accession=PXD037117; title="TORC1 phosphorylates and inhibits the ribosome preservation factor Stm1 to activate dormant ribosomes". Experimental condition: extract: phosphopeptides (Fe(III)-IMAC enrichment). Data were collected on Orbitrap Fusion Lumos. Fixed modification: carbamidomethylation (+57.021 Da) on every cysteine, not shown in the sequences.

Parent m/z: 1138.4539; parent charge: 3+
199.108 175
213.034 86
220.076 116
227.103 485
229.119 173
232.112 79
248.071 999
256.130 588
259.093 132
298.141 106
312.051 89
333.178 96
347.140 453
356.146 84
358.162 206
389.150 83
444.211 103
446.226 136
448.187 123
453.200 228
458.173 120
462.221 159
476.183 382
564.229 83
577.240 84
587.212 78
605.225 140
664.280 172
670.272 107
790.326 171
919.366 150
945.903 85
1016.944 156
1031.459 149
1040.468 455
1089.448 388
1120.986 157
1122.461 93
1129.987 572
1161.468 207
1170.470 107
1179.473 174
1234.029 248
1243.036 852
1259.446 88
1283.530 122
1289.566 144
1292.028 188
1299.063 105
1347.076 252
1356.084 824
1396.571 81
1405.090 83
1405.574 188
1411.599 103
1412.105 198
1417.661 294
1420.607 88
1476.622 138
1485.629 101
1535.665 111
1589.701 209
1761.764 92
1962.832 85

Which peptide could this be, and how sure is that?
SCVEEPEPEPEAAEGDGDKKGNAEGS[+79.9663]SDEEGK - good

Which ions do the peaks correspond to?
  333.178 y3
  462.221 y4
  664.280 y6
  1259.446 y12
  248.071 b2
  347.140 b3
  476.183 b4
  605.225 b5
  444.211 y4-H2O
  790.326 y8-H3PO4
  919.366 y9-H3PO4
  1161.468 y12-H3PO4
  1289.566 y13-H3PO4
  1417.661 y14-H3PO4
  1589.701 y16-H3PO4
  1761.764 y18-H3PO4
  945.903 y19-H3PO4^2
  1016.944 y21-H3PO4^2
  1129.987 y23-H3PO4^2
  1170.470 y23-NH3^2
  1243.036 y25-H3PO4^2
  1356.084 y27-H3PO4^2
  1396.571 y27-NH3^2
  1420.607 y28-H3PO4^2
  458.173 b4-H2O
  587.212 b5-H2O
  220.076 a2
  448.187 a4
  199.108 internal-EP-CO
  227.103 internal-EP
  229.119 internal-VE
  259.093 internal-EE
  298.141 internal-PEA
  356.146 internal-EEP
  358.162 internal-VEE
  389.150 internal-CVE
  453.200 internal-EPEP

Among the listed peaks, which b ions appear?
b2, b3, b4 and b5.